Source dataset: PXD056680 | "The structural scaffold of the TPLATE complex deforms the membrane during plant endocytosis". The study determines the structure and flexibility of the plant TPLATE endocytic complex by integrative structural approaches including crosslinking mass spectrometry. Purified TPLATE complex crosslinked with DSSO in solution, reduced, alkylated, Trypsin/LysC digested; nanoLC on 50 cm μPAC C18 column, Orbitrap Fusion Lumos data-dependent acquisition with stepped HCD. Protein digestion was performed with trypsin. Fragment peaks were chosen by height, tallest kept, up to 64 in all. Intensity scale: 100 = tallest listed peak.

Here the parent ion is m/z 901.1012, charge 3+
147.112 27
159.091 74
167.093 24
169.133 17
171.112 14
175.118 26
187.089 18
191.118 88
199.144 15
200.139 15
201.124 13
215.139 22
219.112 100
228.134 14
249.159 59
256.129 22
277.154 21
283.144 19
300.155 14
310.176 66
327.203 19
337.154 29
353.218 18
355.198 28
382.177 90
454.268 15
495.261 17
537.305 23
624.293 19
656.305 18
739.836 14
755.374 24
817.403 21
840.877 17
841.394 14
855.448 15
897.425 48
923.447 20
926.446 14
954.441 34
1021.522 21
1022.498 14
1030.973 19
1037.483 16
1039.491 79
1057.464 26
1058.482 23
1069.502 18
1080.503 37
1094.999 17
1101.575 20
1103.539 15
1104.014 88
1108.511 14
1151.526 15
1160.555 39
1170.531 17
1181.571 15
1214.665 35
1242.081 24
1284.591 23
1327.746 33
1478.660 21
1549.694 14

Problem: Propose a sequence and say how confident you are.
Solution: AFYIEGLNLMAH[+57.0215]NLC[+57.0215]SGTDNIYK - strong

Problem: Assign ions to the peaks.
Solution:
b2	219.112
b3	382.177
a2	191.118
y19(2+)	1104.014
y18(2+)	1039.491
y2	310.176
int(YI-CO)	249.159
y8	897.425
y20(2+)	1160.555
y16(2+)	954.441
y1	147.112
y9	1057.464
y21(2+)	1242.081
y11	1284.591
y4	537.305
int(YI)	277.154
b9	1021.522
y12	1478.660
b5	624.293
y18-NH3(2+)	1030.973
y14(2+)	840.877
y19-H2O(2+)	1094.999
y10	1170.531
b4	495.261
int(LN-CO)	200.139
int(LN)	228.134
int(IEG)	300.155
int(GL)	171.112
y13	1549.694
y12(2+)	739.836

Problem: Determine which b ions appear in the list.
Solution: b2, b3, b4, b5 and b9.

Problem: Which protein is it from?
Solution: Transducin/WD40 repeat-like superfamily protein (AN1_LOCUS15418, A0A654FHP1), residues 473 to 495; it is shared, with other genes numbering 1.